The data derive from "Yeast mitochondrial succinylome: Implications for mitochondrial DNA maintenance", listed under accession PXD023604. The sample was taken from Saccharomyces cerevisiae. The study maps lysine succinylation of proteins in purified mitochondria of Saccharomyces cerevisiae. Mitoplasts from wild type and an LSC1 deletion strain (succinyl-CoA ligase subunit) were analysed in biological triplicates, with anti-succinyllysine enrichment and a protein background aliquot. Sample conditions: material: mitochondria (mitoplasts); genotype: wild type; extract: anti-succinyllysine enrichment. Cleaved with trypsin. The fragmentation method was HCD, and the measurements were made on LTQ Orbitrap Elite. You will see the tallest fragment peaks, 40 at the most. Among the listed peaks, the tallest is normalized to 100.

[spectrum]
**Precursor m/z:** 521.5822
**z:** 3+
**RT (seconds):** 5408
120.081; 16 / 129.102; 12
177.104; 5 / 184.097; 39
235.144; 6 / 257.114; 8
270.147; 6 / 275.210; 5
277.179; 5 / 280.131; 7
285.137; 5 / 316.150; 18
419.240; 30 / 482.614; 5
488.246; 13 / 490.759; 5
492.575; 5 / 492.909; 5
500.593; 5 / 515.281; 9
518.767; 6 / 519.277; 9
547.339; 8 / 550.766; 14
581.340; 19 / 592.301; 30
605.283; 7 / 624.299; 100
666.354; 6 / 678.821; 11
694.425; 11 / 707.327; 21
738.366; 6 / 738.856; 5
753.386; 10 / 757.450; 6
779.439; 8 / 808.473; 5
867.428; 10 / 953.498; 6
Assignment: SK(succ)FM(ox)ENYKPFR
Probability correct: 90%
Close rivals: n/a
Monoisotopic mass: 1561.7235 Da | Mass error: +0.8 ppm | Matched intensity: 48% | Cleavages seen: 6 of 10 | Observed mass: 1561.725 Da
Ions assigned: y3 419.240, y4 547.339, y7 953.498, y8++ 550.766, y9++ 624.299, y10++ 738.366, y10+++ 492.575, b2 316.150, y8-CH4SO++ 518.767, y9-CH4SO++ 592.301, imm(F) 120.081, y10+++ iso1 492.909